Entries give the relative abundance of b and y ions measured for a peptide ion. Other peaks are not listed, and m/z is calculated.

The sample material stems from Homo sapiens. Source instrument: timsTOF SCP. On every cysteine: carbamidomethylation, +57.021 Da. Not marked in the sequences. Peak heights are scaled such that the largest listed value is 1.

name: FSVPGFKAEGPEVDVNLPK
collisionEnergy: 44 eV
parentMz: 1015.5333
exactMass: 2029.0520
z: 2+
mz: [357.250,471.293,488.250,570.361,635.319,763.414,784.456,834.451,963.493,1067.573,1345.679]
height: [0.54,0.74,0.61,1.00,0.81,0.49,0.69,0.49,0.49,0.65,0.11]
assignment: ["y3","y4","b5","y5","b6","b7","y7","b8","b9","y10","b13"]

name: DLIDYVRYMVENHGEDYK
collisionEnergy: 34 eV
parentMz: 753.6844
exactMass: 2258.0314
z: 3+
mz: [229.118,310.176,425.203,457.229,519.766,611.267,901.912,959.425,975.439,991.412,1015.967]
height: [0.65,0.42,0.55,0.49,0.85,0.51,0.57,0.58,0.62,0.26,1.00]
assignment: ["b2","y2","y3","b4","b8^2","y5","y14^2","y15^2","b16^2","y8","y16^2"]

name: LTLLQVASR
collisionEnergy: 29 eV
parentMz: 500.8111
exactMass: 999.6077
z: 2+
mz: [262.151,333.188,432.257,441.307,560.315,673.399,739.471,786.483,887.531]
height: [0.45,0.62,0.48,0.70,1.00,0.71,0.50,0.95,0.78]
assignment: ["y2","y3","y4","b4","y5","y6","b7","y7","y8"]

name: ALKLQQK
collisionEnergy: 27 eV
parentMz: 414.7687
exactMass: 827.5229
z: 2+
mz: [313.223,403.230,426.307,516.314,644.409,682.425,757.493]
height: [0.16,0.52,0.31,0.28,1.00,0.11,0.42]
assignment: ["b3","y3","b4","y4","y5","b6","y6"]

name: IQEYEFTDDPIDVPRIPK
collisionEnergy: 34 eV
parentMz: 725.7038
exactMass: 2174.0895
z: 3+
mz: [242.150,355.240,371.193,513.351,517.821,575.335,610.404,663.298,683.372,709.472,756.906,824.499,902.959,967.481,1031.510,1034.636,1141.468,1149.663]
height: [0.49,0.71,0.79,0.48,0.75,0.79,0.99,0.72,0.07,0.34,0.72,0.47,1.00,0.77,0.55,0.06,0.32,0.38]
assignment: ["b2","y6^2","b3","y4","y9^2","y10^2","y5","b5","y12^2","y6","y13^2","y7","y15^2","y16^2","y17^2","y9","b9","y10"]

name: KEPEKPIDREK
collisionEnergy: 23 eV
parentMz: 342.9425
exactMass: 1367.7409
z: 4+
mz: [379.214,432.257,484.240,547.283,612.335,660.367,757.420]
height: [1.00,0.71,0.63,0.82,0.76,0.47,0.42]
assignment: ["y6^2","y3","b4","y4","b5","y5","y6"]

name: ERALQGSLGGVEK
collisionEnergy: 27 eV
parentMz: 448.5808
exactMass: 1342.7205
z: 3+
mz: [276.155,357.188,375.224,428.238,432.245,470.272,489.267,598.331,599.315,602.351,655.352,689.383,742.384,746.404,874.463]
height: [0.36,0.41,0.38,0.34,0.04,0.69,1.00,0.38,0.37,0.44,0.29,0.43,0.34,0.45,0.18]
assignment: ["y2","b3","y3","b8^2","y4","b4","y5","b5","b12^2","y6","b6","y7","b7","y8","y9"]

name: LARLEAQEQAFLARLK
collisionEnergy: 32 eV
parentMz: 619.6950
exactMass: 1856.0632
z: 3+
mz: [391.730,416.298,456.251,487.335,520.280,538.317,555.799,583.356,600.419,654.393,685.875,747.488,782.452,818.525,911.495,946.583,1039.553,1110.590]
height: [0.53,0.45,0.53,0.68,1.00,0.37,0.30,0.25,0.91,0.32,0.43,0.84,0.21,0.48,0.43,0.36,0.35,0.18]
assignment: ["b7^2","y3","b8^2","y4","b9^2","y9^2","b10^2","b5","y5","b6","b12^2","y6","b7","y7","b8","y8","b9","b10"]

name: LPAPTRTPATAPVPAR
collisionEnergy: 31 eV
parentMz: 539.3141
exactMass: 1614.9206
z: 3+
mz: [270.169,343.209,453.264,539.306,539.330,568.830,610.367,667.881,703.399,711.415,721.412,751.926,834.483,879.505,1006.568]
height: [1.00,0.65,0.46,0.63,0.24,0.48,0.08,0.37,0.54,0.45,0.49,0.35,0.34,0.19,0.27]
assignment: ["y5^2","y3","b9^2","b11^2","y5","y11^2","y6","y13^2","y14^2","y7","b15^2","y15^2","b8","y9","b10"]

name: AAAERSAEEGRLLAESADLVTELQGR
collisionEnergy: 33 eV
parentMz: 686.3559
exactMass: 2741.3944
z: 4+
mz: [352.190,360.199,473.283,602.326,703.373,802.442,914.445,1020.521]
height: [0.64,0.53,0.53,0.04,1.00,0.28,0.50,0.46]
assignment: ["y6^2","y3","y4","y5","y6","y7","b18^2","b20^2"]

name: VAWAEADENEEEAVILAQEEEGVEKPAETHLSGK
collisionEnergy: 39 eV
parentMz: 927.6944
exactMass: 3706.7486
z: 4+
mz: [357.192,404.250,428.229,470.248,541.309,557.272,598.817,628.309,676.862,743.336,805.905,842.437,870.426,872.378,934.455,939.489,969.974,986.421,1026.516,1067.584,1083.058,1115.464,1132.592,1168.111,1232.632,1244.507,1352.717,1444.586]
height: [0.36,0.59,0.55,0.19,0.51,0.49,0.58,0.64,0.53,0.41,0.37,0.29,0.51,0.53,0.63,0.32,1.00,0.27,0.75,0.49,0.54,0.54,0.46,0.78,0.32,0.25,0.45,0.19]
assignment: ["b3","y4","b4","y9^2","y5","b5","y11^2","b6","y13^2","b7","y15^2","y8","y16^2","b8","y17^2","y9","y18^2","b9","y19^2","y10","y20^2","b10","y21^2","y22^2","y23^2","b11","y13","b13"]

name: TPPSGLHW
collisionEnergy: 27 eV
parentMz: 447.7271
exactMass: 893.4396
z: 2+
mz: [342.156,512.262,553.298,599.294,696.346,793.399]
height: [0.28,0.22,0.52,0.88,1.00,0.56]
assignment: ["y2","y4","b6","y5","y6","y7"]

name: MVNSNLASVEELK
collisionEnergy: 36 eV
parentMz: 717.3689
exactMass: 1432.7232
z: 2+
mz: [345.159,389.239,432.191,518.282,546.234,659.318,704.383,730.355,775.420,817.387,888.504,1002.547,1045.498,1089.579,1203.622]
height: [0.51,0.88,0.64,0.55,1.00,0.39,0.27,0.27,0.44,0.59,0.60,0.74,0.52,0.43,0.36]
assignment: ["b3","y3","b4","y4","b5","b6","y6","b7","y7","b8","y8","y9","b10","y10","y11"]

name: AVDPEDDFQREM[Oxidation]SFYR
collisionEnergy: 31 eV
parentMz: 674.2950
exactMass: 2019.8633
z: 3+
mz: [286.140,502.735,512.235,566.764,572.283,640.298,697.812,755.325,868.373,925.886,975.420]
height: [0.96,0.51,0.04,0.87,0.18,0.40,0.48,0.80,0.95,1.00,0.38]
assignment: ["b3","y7^2","b5","y8^2","y4","y9^2","y10^2","y11^2","y13^2","y14^2","y15^2"]